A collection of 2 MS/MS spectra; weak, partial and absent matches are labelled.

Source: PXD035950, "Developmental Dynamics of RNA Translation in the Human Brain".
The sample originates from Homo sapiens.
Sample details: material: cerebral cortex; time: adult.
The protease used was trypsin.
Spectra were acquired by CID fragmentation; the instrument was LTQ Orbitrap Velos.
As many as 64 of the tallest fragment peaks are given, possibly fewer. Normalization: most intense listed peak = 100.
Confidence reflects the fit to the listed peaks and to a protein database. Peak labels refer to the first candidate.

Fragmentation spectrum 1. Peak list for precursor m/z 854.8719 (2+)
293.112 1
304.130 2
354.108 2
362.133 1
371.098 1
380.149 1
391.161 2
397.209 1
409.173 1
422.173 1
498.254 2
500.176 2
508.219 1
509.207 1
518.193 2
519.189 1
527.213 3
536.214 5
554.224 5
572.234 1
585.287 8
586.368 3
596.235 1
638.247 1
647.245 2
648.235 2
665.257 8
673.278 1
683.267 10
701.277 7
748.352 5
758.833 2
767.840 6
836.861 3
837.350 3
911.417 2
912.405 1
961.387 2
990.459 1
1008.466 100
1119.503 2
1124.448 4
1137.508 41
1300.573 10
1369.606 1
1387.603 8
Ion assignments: 293.112 int YE; 304.130 b3-H2O; 391.161 b4-H2O; 397.209 y3; 409.173 b4; 498.254 y4; 527.213 int FSYE; 554.224 b5-H2O; 572.234 b5; 585.287 y5; 673.278 a6; 683.267 b6-H2O; 701.277 b6; 748.352 y6; 758.833 y12-H2O^2+; 767.840 y12^2+; 911.417 y7; 961.387 b8; 990.459 y8-H2O; 1008.466 y8; 1119.503 y9-H2O; 1124.448 b9; 1137.508 y9; 1300.573 y10; 1369.606 y11-H2O; 1387.603 y11
Rank 1: SSFSYEPYYSTSYK
Match confidence: secure, 99%
Elemental formula: C80H105N15O27
Matched intensity: 84%
Species: Homo sapiens
Measured neutral mass: 1707.729 Da

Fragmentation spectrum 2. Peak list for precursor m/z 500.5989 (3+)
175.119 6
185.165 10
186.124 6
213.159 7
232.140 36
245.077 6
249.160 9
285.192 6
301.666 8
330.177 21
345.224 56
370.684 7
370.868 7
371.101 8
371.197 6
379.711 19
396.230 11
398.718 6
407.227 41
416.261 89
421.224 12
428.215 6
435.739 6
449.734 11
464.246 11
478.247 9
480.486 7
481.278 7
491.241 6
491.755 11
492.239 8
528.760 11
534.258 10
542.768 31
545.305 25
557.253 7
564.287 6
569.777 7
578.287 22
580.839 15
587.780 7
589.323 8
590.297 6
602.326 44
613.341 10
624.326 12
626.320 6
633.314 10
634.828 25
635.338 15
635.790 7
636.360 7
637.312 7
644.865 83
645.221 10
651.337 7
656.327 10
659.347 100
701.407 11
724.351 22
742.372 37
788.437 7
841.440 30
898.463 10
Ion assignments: none
Rank 1: unknown
Measured neutral mass: 1498.775 Da